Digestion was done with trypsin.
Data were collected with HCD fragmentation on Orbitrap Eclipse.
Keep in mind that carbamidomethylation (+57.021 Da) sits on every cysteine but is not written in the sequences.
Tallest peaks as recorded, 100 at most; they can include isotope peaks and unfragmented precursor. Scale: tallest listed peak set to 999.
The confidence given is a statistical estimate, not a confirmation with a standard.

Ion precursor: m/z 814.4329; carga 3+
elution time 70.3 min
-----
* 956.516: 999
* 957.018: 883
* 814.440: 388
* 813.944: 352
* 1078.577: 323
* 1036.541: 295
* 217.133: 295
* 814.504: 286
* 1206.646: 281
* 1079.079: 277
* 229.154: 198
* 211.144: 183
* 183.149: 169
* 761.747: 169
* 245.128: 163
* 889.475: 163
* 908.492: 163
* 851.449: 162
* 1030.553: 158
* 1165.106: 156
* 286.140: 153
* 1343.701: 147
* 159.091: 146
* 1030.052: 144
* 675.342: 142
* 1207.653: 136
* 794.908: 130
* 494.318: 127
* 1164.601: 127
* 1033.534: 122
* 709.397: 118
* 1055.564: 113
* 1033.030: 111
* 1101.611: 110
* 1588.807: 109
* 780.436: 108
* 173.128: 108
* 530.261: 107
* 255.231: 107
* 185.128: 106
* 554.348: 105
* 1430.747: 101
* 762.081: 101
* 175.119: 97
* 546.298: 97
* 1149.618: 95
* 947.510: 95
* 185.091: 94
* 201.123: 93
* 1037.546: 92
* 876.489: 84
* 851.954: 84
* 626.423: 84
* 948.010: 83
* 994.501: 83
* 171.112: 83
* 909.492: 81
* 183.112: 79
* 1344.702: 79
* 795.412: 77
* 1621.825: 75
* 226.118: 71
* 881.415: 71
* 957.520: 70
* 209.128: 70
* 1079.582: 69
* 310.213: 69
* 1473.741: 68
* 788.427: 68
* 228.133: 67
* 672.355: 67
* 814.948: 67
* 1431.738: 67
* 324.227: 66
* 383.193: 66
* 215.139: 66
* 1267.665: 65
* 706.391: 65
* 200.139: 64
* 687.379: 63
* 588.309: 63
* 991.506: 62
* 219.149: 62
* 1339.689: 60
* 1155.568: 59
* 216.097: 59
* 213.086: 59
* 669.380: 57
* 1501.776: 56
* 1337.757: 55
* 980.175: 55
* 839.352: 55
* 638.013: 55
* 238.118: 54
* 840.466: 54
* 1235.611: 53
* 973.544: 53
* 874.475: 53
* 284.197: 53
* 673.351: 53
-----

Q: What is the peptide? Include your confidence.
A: IGDPFPLLSASHGIFTIEQGVSR
Match confidence: 0.99

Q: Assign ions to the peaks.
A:
175.119  y1
546.298  y5
675.342  y6
788.427  y7
889.475  y8
1036.541  y9
1149.618  y10
1206.646  y11
1343.701  y12
672.355  y12^2
1430.747  y13
1501.776  y14
1588.807  y15
794.908  y15^2
851.449  y16^2
956.516  y18^2
1030.052  y19^2
1078.577  y20^2
1164.601  y22^2
171.112  b2
286.140  b3
383.193  b4
530.261  b5
947.510  y18-H2O^2
173.128  int LS-CO
183.112  int LS-H2O
183.149  int PL-CO
185.091  int DP-CO
201.123  int LS
211.144  int PL
213.086  int DP
215.139  int TI
217.133  int PF-CO
245.128  int PF
324.227  int PLL
795.412  y15^2 isotope
851.954  y16^2 isotope
948.010  y18-H2O^2 isotope
957.018  y18^2 isotope
957.520  y18^2 2nd isotope
1030.553  y19^2 isotope
1037.546  y9 isotope
1079.079  y20^2 isotope
1079.582  y20^2 2nd isotope
1165.106  y22^2 isotope
1207.653  y11 isotope
1344.702  y12 isotope

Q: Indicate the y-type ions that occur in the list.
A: y1, y5, y6, y7, y8, y9, y10, y11, y12, y13, y14, y15, y16, y18, y19, y20 and y22.

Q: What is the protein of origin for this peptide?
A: Golgi pH regulator (GPHR, Q3ZAN1), residues 128 to 150.